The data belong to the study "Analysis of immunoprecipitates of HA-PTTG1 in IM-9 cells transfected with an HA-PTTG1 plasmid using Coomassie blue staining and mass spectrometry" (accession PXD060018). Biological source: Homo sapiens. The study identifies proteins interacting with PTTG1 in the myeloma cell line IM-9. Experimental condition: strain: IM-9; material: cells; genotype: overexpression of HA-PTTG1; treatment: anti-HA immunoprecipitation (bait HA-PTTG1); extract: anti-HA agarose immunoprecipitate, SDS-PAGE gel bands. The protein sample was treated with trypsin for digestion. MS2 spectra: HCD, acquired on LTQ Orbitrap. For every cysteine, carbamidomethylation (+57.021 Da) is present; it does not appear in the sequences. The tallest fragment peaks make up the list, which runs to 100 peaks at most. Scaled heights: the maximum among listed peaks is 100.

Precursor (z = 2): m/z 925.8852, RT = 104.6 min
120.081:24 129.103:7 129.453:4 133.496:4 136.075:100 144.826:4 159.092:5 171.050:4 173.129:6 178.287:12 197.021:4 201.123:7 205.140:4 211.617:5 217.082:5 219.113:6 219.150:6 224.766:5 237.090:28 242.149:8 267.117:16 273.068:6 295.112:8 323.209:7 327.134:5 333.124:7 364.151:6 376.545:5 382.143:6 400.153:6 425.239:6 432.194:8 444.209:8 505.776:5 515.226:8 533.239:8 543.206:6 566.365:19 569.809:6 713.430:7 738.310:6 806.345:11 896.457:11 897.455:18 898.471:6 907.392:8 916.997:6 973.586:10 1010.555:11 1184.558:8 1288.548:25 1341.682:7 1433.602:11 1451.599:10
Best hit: LSCATSGFTFTDYYMS
Certainty: very likely
Elemental formula: C82H115N17O28S2 | Error: +1.1 ppm | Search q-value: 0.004 | Neutral mass: 1849.756 Da | Peptide ends: one end was not made by the enzyme | Residues whose order the peaks leave open: L1-S2, C3-A4, S6-D12, M15-S16
Assignments: 237.090 y2; 400.153 y3; 201.123 b2; 432.194 b4; 533.239 b5; 1288.548 b12; 382.143 y3-H2O; 515.226 b5-H2O; 806.345 b8-H2O; 907.392 b9-H2O; 1433.602 b13-H2O; 173.129 a2; 217.082 int(TD); 267.117 int(YM-CO); 295.112 int(YM); 327.134 int(YY); 333.124 int(CAT); 364.151 int(FTD); 543.206 int(TDYY); 120.081 imm(F); 136.075 imm(Y)